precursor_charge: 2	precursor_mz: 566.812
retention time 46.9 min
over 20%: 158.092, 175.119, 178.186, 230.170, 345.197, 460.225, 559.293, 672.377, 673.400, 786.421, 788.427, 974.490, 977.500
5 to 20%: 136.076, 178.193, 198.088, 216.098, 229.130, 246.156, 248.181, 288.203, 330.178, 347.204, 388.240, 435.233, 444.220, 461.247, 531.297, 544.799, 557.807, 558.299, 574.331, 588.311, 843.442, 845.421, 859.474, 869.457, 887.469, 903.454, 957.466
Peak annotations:
ion	m/z
y1	175.119
y2	246.156
y3	347.204
y4	461.247
y5	574.331
y6	673.400
y7	788.427
b1	345.197
b2	460.225
b3	559.293
b4	672.377
b5	786.421
b6	887.469
y1-NH3	158.092
y2-NH3	229.130
y3-NH3	330.178
y4-NH3	444.220
b6-H2O	869.457
a3	531.297
a6	859.474
precursor-H2O^2+	557.807
precursor-NH3^2+	558.299
NT-H2O internal	198.088
NT internal	216.098
whole tag	230.170
Putative peptide: (tmt)-DDVLNTAR
Assignment confidence: 0.99
Lower-ranked matches: none in contention
PTMs: a TMT 6/10/11-plex tag on the N-terminus; Backbone bonds with an ion: 7 of 7; Stretches of unproven order: none

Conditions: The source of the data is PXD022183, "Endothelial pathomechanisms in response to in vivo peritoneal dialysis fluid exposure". The sample material stems from Homo sapiens. The protein sample was treated with trypsin for digestion. Measured on Q Exactive (HCD).